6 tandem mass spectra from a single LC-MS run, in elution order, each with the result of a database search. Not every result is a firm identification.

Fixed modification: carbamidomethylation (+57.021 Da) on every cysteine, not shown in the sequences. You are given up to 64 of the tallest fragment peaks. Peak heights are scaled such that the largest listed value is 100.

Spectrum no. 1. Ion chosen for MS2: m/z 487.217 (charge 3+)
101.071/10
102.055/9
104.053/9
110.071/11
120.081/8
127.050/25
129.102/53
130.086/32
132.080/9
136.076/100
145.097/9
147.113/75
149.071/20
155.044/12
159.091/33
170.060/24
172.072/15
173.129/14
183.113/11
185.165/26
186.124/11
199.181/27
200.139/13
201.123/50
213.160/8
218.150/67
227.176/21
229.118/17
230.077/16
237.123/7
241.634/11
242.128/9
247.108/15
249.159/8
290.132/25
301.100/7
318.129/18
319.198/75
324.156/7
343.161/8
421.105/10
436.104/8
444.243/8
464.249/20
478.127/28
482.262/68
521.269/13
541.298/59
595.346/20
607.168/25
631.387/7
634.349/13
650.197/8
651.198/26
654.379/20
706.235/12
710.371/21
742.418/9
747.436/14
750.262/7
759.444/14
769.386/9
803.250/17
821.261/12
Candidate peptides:
1. GNPTVEVDLYTAK plus an iron(III) ion in place of three protons (+52.911 Da), site not determined (fairly high)
Labelled peaks: immonium Y (136.076); y3 (319.198); y1 (147.113); y4 (482.262); y2 (218.150); y1-H2O (129.102); y2-NH3 (201.123); y1-NH3 (130.086); b6 (651.198); y6 (710.371); y5 (595.346); y4-H2O (464.249); int DL (229.118); b2 (172.072); y2-H2O (200.139); b2-NH3 (155.044); y4²⁺ (241.634); b7 (750.262)

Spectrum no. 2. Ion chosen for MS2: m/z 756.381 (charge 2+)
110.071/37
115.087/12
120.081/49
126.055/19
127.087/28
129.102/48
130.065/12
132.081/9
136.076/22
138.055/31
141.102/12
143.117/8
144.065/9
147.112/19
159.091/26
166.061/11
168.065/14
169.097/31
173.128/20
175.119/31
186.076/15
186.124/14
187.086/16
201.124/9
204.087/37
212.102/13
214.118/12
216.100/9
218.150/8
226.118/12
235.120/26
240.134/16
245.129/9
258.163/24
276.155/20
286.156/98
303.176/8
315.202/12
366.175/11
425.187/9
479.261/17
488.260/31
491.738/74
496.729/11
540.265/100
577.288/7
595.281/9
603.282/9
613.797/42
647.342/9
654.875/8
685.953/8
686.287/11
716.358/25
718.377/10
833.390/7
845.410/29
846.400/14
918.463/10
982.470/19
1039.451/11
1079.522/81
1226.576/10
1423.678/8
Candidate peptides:
1. VWFPHELDGQGAR (high)
Elemental formula: C69H98N20O19
Calculated mass: 1510.7317 Da
Share of listed intensity explained: 52%
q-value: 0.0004
Protein match: Microtubule-associated protein 1A (Map1a, Q9QYR6)
Position in protein: 1678-1690
Labelled peaks: y10²⁺ (540.265); b2 (286.156); y10 (1079.522); y9²⁺ (491.738); immonium F (120.081); y11²⁺ (613.797); immonium H (110.071); y1 (175.119); y5 (488.260); y8 (845.410); int PH (235.120); immonium W (159.091); y7 (716.358); a2 (258.163); y9 (982.470); y11 (1226.576); int FP (245.129); y6 (603.282); y3 (303.176)

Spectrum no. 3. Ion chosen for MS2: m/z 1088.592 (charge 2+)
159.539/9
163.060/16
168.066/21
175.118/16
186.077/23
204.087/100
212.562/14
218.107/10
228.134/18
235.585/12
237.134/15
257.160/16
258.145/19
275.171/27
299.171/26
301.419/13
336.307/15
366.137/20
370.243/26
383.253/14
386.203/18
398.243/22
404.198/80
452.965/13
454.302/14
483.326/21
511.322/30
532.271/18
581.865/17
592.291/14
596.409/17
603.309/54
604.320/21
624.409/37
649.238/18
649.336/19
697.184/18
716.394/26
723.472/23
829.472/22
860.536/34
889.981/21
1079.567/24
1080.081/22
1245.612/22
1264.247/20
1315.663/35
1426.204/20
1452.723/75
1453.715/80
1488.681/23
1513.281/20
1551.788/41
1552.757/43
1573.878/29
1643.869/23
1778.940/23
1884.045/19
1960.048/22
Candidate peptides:
1. GLGAVILVHAEN[Deamidated]GDLIAQEQK (fairly high)
Elemental formula: C95H158N26O32
Calculated mass: 2175.1535 Da
Share of listed intensity explained: 48%
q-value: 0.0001
Protein match: Dihydropyrimidinase-related protein 1 (Crmp1, P97427)
Position in protein: 190-210
Labelled peaks: y13 (1453.715); y5 (603.309); y14 (1552.757); b7 (624.409); b9 (860.536); b6 (511.322); b16 (1573.878); y2 (275.171); b4 (299.171); y6 (716.394); a5 (370.243); prec-H2O²⁺ (1079.567); b8 (723.472); y16 (1778.940); prec-NH3²⁺ (1080.081); y7 (829.472); y11 (1245.612); b5 (398.243); y16²⁺ (889.981); a6 (483.326); y2-NH3 (258.145); b3 (228.134); y4 (532.271); y3-H2O (386.203); a7 (596.409); y2-H2O (257.160); int VH (237.134)

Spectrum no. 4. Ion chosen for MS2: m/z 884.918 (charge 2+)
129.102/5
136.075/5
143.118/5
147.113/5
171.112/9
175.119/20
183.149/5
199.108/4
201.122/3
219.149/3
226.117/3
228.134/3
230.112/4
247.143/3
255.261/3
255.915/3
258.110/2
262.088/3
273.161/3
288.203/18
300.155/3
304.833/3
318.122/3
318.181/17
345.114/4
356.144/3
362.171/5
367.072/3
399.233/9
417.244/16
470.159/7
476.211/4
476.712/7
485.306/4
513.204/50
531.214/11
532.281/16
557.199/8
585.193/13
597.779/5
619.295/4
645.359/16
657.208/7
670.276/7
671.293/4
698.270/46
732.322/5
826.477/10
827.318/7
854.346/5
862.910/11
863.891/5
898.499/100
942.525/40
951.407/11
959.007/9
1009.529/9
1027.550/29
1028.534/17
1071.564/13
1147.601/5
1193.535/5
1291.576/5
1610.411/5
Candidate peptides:
1. AVFVDLEPTVIDEIR plus an iron(III) ion in place of three protons (+52.911 Da), site not determined (fairly high)
Protein match: Tubulin alpha-4A chain (Tuba4a, P68368)
Position in protein: 65-79
Labelled peaks: b6 (698.270); y8 (942.525); y1 (175.119); y2 (288.203); b3 (318.181); y5 (645.359); y4 (532.281); b4 (417.244); y9 (1071.564); b5 (585.193); b2 (171.112); b4-H2O (399.233); a6 (670.276); b7 (827.318); a2 (143.118)

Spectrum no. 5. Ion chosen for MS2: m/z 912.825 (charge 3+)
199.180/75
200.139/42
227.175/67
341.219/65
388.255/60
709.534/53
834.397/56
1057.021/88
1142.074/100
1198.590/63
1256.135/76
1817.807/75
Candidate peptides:
1. LLNLGLITESQ[Deamidated]AHTLEDEVAEALQK (very low)
2. LLNLGLITESQAHTLEDEVAEALQK picked at isotope +1 (very low)
The 1 Da shift has two readings: isotope or deamidation.
Labelled peaks for the first candidate: y21²⁺ (1142.074); y19²⁺ (1057.021); a2 (199.180); b2 (227.175); b3 (341.219); y3 (388.255)

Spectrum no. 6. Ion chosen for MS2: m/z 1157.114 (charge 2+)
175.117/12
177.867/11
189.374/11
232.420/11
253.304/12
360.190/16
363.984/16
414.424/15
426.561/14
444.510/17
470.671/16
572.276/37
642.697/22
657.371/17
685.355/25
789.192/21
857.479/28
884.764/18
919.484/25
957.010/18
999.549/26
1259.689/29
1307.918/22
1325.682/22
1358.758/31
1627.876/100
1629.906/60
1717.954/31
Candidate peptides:
1. SEKLSPDAFIQVALQLAYYR picked at isotope +1 (very low)
2. SEKLSPDAFIQ[Deamidated]VALQLAYYR (very low)
3. SEKLSPDAFIQVALQ[Deamidated]LAYYR (very low)
4. RHLQNLHWKISVEFEGYR picked at isotope +1 (very low)
Labelled peaks for the first candidate: b15 (1627.876); y4 (572.276); y16-NH3²⁺ (919.484); y5 (685.355); y1 (175.117)

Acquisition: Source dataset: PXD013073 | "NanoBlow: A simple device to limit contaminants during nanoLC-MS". This one is from Mus musculus. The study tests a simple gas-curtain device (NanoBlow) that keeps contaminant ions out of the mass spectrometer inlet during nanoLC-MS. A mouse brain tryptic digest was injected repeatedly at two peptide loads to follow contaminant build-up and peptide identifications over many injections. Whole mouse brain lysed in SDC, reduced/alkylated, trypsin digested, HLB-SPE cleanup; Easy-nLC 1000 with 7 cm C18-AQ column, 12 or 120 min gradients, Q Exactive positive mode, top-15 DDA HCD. Sample conditions: material: brain tryptic digest; dose: 100 ng peptide injected. Proteolytic enzyme: trypsin. Measured on Q Exactive (HCD).